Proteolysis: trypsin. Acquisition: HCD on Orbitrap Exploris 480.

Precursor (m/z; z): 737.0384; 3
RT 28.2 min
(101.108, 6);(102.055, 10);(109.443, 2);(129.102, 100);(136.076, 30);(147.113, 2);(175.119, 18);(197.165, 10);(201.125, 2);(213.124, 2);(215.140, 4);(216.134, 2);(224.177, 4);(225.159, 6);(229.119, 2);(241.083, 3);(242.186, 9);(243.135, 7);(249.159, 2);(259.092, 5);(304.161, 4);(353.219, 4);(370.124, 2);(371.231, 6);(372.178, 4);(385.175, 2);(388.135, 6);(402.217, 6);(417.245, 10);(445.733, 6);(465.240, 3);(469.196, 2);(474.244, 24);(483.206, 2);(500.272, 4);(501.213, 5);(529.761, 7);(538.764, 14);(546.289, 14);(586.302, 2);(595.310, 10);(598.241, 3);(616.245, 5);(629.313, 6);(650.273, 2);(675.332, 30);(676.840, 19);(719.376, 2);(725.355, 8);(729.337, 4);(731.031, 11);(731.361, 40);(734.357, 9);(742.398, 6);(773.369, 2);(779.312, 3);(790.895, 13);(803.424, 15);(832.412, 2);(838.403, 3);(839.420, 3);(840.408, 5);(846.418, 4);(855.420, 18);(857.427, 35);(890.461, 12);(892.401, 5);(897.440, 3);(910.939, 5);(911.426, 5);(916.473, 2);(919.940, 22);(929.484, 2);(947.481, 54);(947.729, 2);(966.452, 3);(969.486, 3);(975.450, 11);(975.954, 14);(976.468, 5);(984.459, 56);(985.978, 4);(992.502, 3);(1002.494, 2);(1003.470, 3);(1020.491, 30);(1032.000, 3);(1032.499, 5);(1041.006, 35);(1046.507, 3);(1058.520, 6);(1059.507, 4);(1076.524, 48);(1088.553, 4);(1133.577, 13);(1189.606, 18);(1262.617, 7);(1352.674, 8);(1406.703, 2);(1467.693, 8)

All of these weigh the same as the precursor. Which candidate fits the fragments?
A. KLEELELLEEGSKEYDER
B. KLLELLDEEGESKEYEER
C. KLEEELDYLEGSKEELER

Answer C: KLEEELDYLEGSKEELER.

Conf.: high, 99%
Annotation: y16(2+) at 984.46, y8 at 947.48, y9 at 1076.52, parent-NH3(3+) at 731.36, y17(2+) at 1041.01, b7 at 857.43, imm Y at 136.08, y5 at 675.33, b8 at 1020.49, y8(2+) at 474.24, y15(2+) at 919.94, y11(2+) at 676.84, y10 at 1189.61, y1 at 175.12, y14(2+) at 855.42, y6 at 803.42, y4 at 546.29, y16-NH3(2+) at 975.95, y9(2+) at 538.76, b9 at 1133.58, y13(2+) at 790.90, y7 at 890.46, parent-H2O(3+) at 731.03, y16-H2O(2+) at 975.45, imm E at 102.06, y10(2+) at 595.31, y3 at 417.25, y12(2+) at 734.36, b2 at 242.19, y12 at 1467.69, y11 at 1352.67, y12-H2O(2+) at 725.36, y9-H2O(2+) at 529.76, internal-LE at 243.14, b10 at 1262.62, b5 at 629.31, y6(2+) at 402.22, a1 at 101.11, b6 at 742.40, b3 at 371.23, b2-NH3 at 225.16, internal-EEE at 388.14, y7(2+) at 445.73, y9-H2O at 1058.52, y15-H2O(2+) at 910.94, y15-NH3(2+) at 911.43, b7-NH3 at 840.41, internal-EE at 259.09, y17-NH3(2+) at 1032.50, b2-H2O at 224.18, internal-LE-CO at 215.14, b4 at 500.27, b3-H2O at 353.22, internal-LEE at 372.18, y9-NH3 at 1059.51, y14-H2O(2+) at 846.42, y2 at 304.16, y17-H2O(2+) at 1032.00, a8 at 992.50, b8-NH3 at 1003.47, internal-EE-H2O at 241.08, b7-H2O at 839.42, y8-H2O(2+) at 465.24, internal-EEE-H2O at 370.12, internal-SK at 216.13, y10-H2O(2+) at 586.30, internal-LD-CO at 201.13, b14(2+) at 832.41, internal-LD at 229.12